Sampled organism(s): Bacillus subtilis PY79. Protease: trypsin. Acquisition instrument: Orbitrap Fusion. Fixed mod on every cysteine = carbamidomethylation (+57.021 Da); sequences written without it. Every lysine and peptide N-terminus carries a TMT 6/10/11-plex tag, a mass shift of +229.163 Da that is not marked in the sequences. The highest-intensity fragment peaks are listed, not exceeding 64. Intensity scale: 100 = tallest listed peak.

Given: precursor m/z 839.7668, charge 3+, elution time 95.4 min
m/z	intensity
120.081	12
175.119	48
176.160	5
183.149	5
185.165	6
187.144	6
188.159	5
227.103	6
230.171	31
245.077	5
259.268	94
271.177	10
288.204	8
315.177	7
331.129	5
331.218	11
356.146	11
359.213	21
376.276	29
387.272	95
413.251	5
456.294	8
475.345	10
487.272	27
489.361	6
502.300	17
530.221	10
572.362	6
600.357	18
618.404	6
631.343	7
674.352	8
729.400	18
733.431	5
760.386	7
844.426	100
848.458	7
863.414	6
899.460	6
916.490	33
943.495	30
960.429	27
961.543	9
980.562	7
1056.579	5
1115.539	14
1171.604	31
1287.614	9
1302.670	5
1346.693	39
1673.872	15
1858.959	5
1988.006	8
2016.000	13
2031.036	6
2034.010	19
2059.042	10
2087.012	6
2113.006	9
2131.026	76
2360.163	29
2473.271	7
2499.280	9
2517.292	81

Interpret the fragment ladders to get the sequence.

With m/z 839.7668 and charge 3+, the precursor has a neutral mass of 2516.279 Da.

y-ion ladder, read starting at the C-terminus, from H2O plus a proton (19.018):
y1 175.119: +156.101 = R
y2 288.204: +113.085 = L/I
y3 387.272: +99.068 = V
y4 502.300: +115.028 = perhaps D
y5 631.343: +129.043 = E
y6 760.386: +129.043 = E
y7 916.490: +156.104 = R
y 1346.693: +430.203 = a gap, left open
y 1673.872: +327.179 = a gap, left open
y 2031.036: +357.164 = a gap, left open
What remains between the final y ion and the whole peptide (MH+)? 486.25 = possibly C(+57.02) + P, or E + Q, after taking off the terminal +229.16 (order not shown)

Stepping through the b ions from the N-terminus, beginning from a proton (1.007):
b1 359.213: +358.206 = E with the terminal +229.16
b2 487.272: +128.059 = Q
b3 600.357: +113.085 = L/I
b4 729.400: +129.043 = E
b5 844.426: +115.026 = D
b6 943.495: +99.069 = V
b7 1056.579: +113.084 = L/I
b8 1171.604: +115.025 = D
b 2016.000: +844.396 = a gap, left open
b 2131.026: +115.026 = perhaps D
Difference between MH+ less water and the last b ion: 368.25 = a gap, left open

So far the sequence reads EQLEDVLD{430.203}REE{115.026}VLR, with masses in place of the unread parts. Each L may be isoleucine.

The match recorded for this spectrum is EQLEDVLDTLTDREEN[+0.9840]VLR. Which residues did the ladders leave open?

TLTD accounts for the 430.203 gap (calc. 430.206).
N[+0.9840] accounts for the 115.026 gap (calc. 115.027).
The peptide's calculated mass is 2516.281 Da.

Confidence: firm
Ion assignments: 175.119: y1, 288.204: y2, 387.272: y3, 502.300: y4, 631.343: y5, 760.386: y6, 916.490: y7, 1346.693: y11, 1673.872: y14, 2031.036: y17, 359.213: b1, 487.272: b2, 600.357: b3, 729.400: b4, 844.426: b5, 943.495: b6, 1056.579: b7, 1171.604: b8, 2016.000: b15, 2131.026: b16, 271.177: y2-NH3, 899.460: y7-NH3, 2113.006: b16-H2O, 331.218: a1, 572.362: a3, 1988.006: a15, 2517.292: precursor, 245.077: int ED, 530.221: int DREE, 230.171: whole tag